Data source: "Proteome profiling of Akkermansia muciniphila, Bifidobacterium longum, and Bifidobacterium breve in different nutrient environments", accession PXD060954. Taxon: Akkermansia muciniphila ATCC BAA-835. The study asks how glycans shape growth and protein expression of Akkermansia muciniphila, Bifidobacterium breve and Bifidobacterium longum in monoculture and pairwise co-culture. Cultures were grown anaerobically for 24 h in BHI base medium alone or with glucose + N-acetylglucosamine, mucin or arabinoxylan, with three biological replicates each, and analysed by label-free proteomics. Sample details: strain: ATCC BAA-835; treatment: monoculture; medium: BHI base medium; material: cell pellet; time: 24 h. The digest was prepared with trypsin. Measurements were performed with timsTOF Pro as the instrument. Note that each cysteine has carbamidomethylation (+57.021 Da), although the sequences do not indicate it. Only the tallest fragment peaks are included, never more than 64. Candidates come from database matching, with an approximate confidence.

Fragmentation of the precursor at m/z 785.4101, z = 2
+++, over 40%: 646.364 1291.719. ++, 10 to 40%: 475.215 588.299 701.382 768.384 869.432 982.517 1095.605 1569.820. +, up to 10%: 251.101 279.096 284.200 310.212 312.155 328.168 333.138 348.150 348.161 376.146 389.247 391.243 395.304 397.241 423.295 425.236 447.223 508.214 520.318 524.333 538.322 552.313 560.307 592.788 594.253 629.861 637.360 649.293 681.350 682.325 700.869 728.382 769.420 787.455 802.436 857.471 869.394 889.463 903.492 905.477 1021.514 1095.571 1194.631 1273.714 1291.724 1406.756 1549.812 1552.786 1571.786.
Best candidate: YDPVLLTSEYTIR
Confidence: high, 99%
Calculated mass: 1568.8086 Da; Precursor mass error: -1.9 ppm; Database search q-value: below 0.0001; Protein: DUF1848 domain-containing protein (Amuc_1315, B2URQ4); Location: 118-130; Taxon: Akkermansia muciniphila; Precursor neutral mass: 1568.806 Da; Residues whose order the peaks leave open: T11-R13
Peaks accounted for: 646.364 (y11^2+), 588.299 (b5), 869.432 (y7), 982.517 (y8), 768.384 (y6), 475.215 (b4), 701.382 (b6), 1095.605 (y9), 376.146 (b3), 802.436 (b7), 681.350 (y5), 279.096 (b2), 1406.756 (y12), 310.212 (int. PVL), 447.223 (a4), 1273.714 (y11-H2O), 425.236 (int. DPVL), 560.307 (a5), 423.295 (int. PVLL), 552.313 (y4), 637.360 (y11-H2O^2+), 251.101 (a2), 1291.724 (y11), 348.161 (a3), 389.247 (y3), 312.155 (int. DPV), 889.463 (b8)